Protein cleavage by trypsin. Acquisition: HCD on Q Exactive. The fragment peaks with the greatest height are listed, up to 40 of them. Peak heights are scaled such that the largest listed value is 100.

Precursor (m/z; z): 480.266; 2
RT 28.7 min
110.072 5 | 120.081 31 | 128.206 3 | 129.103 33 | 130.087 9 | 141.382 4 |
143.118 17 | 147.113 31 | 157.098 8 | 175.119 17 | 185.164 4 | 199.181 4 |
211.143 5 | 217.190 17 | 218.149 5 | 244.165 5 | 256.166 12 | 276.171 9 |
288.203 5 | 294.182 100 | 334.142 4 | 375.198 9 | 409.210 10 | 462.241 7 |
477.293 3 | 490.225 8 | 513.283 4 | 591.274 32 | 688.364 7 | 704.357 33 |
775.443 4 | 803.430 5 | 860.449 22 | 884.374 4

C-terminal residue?
That is arginine (R).

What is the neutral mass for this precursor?
Subtract 1.00728 from the m/z and multiply the result by 2: 958.517 Da.

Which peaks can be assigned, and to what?
129.103: a2 | 157.098: b2 | 175.119: y1 | 256.166: b3 | 375.198: y3 | 490.225: y4 | 591.274: y5 | 704.357: y6 | 803.430: y7 | 860.449: y8

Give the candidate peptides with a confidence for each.
VGVLTDAER
Probability correct: 99%

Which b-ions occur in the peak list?
b2 and b3.